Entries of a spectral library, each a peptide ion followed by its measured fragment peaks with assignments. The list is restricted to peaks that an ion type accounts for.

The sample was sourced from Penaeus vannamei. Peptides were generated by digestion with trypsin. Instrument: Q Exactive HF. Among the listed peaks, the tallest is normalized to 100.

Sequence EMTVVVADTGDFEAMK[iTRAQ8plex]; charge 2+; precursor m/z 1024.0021
> (233.095 28) = a2
> (261.090 27) = b2
> (344.126 75) = b3-H2O
> (362.136 35) = b3
> (387.188 20) = internal VADT
> (443.195 66) = b4-H2O
> (451.314 100) = y1
> (461.207 34) = b4
> (542.263 30) = b5-H2O
> (582.354 35) = y2
> (653.393 26) = y3
> (929.503 18) = y5
> (1101.543 18) = y7
> (1388.655 20) = y10
Confidence in the match: 99%

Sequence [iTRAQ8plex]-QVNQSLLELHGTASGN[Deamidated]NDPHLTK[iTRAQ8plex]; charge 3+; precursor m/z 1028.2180
> (110.072 50) = immonium H
> (235.119 21) = internal PH
> (433.269 47) = b1
> (451.317 35) = y1
> (532.339 18) = b2
> (552.364 37) = y2
> (646.378 13) = b3
> (665.449 19) = y3
> (733.916 13) = b10²⁺
> (762.426 10) = b11²⁺
> (774.440 13) = b4
> (899.560 100) = y5
> (1092.544 21) = b18²⁺
> (1128.628 10) = y7
> (1216.682 32) = b8
> (1329.771 27) = b9
> (1616.813 10) = y13
Confidence in the match: 90%

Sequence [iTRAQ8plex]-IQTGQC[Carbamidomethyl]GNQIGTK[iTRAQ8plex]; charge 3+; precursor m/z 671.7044
> (101.071 10) = immonium Q
> (133.043 14) = immonium C(cam)
> (186.087 5) = internal GQ
> (243.107 5) = internal NQ
> (287.134 6) = internal QTG
> (305.209 17) = whole tag
> (332.101 11) = internal C[Carbamidomethyl]GN
> (390.295 6) = a1
> (418.293 52) = b1
> (451.314 27) = y1
> (460.161 7) = internal QC[Carbamidomethyl]GN
> (546.351 39) = b2
> (552.362 15) = y2
> (591.374 12) = y3-H2O
> (609.384 100) = y3
> (704.428 12) = b4
> (722.466 25) = y4
> (804.480 5) = a5
> (832.480 32) = b5
> (992.510 10) = b6
> (1049.525 8) = b7
> (1163.568 11) = b8
> (1291.632 5) = b9
Confidence in the match: 99%

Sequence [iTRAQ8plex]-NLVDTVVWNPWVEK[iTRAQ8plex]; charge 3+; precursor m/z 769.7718
> (159.091 100) = immonium W
> (256.144 27) = internal PW-CO
> (284.139 34) = internal PW
> (286.154 7) = internal VW
> (301.129 12) = internal WN
> (305.209 15) = whole tag
> (383.206 8) = internal PWV
> (419.252 15) = b1
> (451.315 48) = y1
> (481.782 25) = y5²⁺
> (532.337 25) = b2
> (562.345 12) = y2-H2O
> (580.358 45) = y2
> (631.406 23) = b3
> (679.427 42) = y3
> (746.433 26) = b4
> (829.468 23) = b5-H2O
> (847.480 29) = b5
> (865.506 15) = y4
> (928.538 15) = b6-H2O
> (946.548 45) = b6
> (962.559 44) = y5
> (1045.620 54) = b7
> (1345.733 8) = b9
Confidence in the match: 99%